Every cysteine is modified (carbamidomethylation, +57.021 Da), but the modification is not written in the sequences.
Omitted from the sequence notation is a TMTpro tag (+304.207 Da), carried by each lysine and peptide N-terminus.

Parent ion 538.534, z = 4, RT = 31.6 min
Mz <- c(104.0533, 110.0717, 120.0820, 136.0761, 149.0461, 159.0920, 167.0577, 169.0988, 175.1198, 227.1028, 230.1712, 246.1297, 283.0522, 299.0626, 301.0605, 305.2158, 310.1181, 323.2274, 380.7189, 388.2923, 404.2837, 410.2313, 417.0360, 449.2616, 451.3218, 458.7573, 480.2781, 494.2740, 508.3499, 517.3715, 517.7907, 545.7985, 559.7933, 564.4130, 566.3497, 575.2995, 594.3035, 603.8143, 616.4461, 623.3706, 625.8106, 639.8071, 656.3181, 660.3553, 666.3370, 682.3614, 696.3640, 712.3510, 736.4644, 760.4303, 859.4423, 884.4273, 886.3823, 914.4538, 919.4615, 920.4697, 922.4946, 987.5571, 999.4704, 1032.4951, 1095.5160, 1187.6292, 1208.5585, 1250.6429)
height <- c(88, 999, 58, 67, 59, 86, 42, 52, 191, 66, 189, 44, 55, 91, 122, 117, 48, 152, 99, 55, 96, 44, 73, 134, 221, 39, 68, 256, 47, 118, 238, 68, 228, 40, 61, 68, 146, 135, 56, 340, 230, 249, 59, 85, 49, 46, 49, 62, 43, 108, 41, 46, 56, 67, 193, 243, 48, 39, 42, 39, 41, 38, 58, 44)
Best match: RDGWPAMCIHGDK (prob. 99%)
Monoisotopic mass: 2150.1010 Da | Bond coverage: 9 of 12 | Source protein: Probable ATP-dependent RNA helicase DDX17 (Ddx17, Q501J6) | Position in protein: 361-373 | Precursor neutral mass: 2150.107 Da | Order taken from the database: R1-W4
What each peak is: 104.0533 -> imm. M, 110.0717 -> imm. H, 159.0920 -> imm. W, 305.2158 -> tag ion, 310.1181 -> internal-HGD, 380.7189 -> y4++, 410.2313 -> b4++, 451.3218 -> y1, 458.7573 -> b5++, 494.2740 -> b6++, 559.7933 -> b7++, 566.3497 -> y2, 623.3706 -> y3, 639.8071 -> b8++, 760.4303 -> y4

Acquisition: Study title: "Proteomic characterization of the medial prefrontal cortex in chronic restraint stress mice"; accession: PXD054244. The sample comes from Mus musculus. Conditions of this sample: material: medial prefrontal cortex. Proteins were cut into peptides with trypsin. Mass spectrometer: Orbitrap Fusion Lumos.